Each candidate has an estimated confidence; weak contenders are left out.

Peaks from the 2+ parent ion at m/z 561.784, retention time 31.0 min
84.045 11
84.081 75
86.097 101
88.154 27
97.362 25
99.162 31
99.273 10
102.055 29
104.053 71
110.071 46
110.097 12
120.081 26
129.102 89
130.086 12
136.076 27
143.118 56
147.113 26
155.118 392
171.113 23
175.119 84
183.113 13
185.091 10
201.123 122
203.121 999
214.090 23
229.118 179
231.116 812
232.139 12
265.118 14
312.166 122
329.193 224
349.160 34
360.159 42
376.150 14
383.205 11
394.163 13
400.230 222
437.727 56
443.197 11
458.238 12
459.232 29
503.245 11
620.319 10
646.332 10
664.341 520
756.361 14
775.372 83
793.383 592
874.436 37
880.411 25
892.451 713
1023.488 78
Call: VMVETYAPGR
Est. probability: 0.99
Modifications: none
Calculated monoisotopic mass: 1121.5539 Da
Matched intensity: 82%
Protein's organism: Paracoccus denitrificans
Measured neutral mass: 1121.553 Da
Fragment assignments:
84.045 11 immonium E-H2O
84.081 75 ?
86.097 101 ?
88.154 27 ?
97.362 25 ?
99.162 31 ?
99.273 10 ?
102.055 29 immonium E
104.053 71 immonium M
110.071 46 ?
110.097 12 ?
120.081 26 ?
129.102 89 ?
130.086 12 ?
136.076 27 immonium Y
143.118 56 ?
147.113 26 ?
155.118 392 ?
171.113 23 ?
175.119 84 y1
183.113 13 ?
185.091 10 ?
201.123 122 internal VE-CO
203.121 999 a2
214.090 23 ?
229.118 179 internal VE
231.116 812 b2
232.139 12 y2
265.118 14 internal TY
312.166 122 y3-NH3
329.193 224 y3
349.160 34 ?
360.159 42 internal MVE
376.150 14 internal ETY-H2O
383.205 11 y4-NH3
394.163 13 internal ETY
400.230 222 y4
437.727 56 y8-H2O 2+
443.197 11 ?
458.238 12 ?
459.232 29 ?
503.245 11 y9-H2O 2+
620.319 10 ?
646.332 10 y6-H2O
664.341 520 y6
756.361 14 ?
775.372 83 y7-H2O
793.383 592 y7
874.436 37 y8-H2O
880.411 25 ?
892.451 713 y8
1023.488 78 y9

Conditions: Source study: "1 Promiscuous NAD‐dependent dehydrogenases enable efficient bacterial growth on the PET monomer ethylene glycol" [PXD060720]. The sample was obtained from Paracoccus denitrificans SD1. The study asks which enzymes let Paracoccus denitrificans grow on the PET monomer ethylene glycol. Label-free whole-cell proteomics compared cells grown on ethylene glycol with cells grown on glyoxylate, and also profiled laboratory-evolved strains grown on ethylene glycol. Recorded for this sample: material: cells. The proteins were cleaved with trypsin. Spectra were recorded on Orbitrap Exploris 480 using HCD fragmentation.